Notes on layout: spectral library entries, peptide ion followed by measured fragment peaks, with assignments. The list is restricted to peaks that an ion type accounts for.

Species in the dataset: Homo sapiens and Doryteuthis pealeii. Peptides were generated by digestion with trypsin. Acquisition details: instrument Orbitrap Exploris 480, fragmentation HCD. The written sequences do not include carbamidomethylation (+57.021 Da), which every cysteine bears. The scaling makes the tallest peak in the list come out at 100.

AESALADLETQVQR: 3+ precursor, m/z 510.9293
<pre>
1059.54;18 y9
1041.52;10 y9-18
988.50;19 y8
970.49;15 y8-18
873.48;15 y7
855.47;10 y7-18
760.39;56 y6
742.38;29 y6-18
658.30;13 b7
640.29;8 b7-18
631.35;100 y5
614.33;4 y5-17
530.30;42 y4
513.28;14 y4-17
472.24;11 b5
458.22;9 int ETQV
454.23;9 b5-18
444.24;7 a5
402.24;52 y3
385.22;4 y3-17
371.19;6 int ALAD
359.16;15 b4
343.20;5 int SALA
341.14;26 b4-18
303.18;29 y2
300.15;25 int LAD
288.12;17 b3
286.15;18 y2-17
272.16;22 int SAL
270.11;20 b3-18
254.15;5 int SAL-18
243.13;5 int LE
230.11;14 int TQ
229.12;5 int DL
228.13;7 int QV
215.14;5 int LE-28
212.10;5 int TQ-18
201.12;17 int DL-28
201.09;43 b2
187.07;6 int AD
185.13;17 int AL
175.12;45 y1
173.09;76 a2
159.08;15 int SA
158.09;5 y1-17
157.13;14 int AL-28
</pre>
Estimated confidence: 99%

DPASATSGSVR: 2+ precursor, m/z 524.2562
<pre>
835.43;51 y9
817.42;7 y9-18
764.39;100 y8
677.36;53 y7
606.32;48 y6
505.28;23 y5
424.18;9 b5-18
418.24;10 y4
401.22;8 y4-17
353.14;15 b4-18
284.12;35 b3
266.11;14 b3-18
256.13;7 a3
213.09;51 b2
185.09;58 a2
175.12;33 y1
</pre>
Estimated confidence: 99%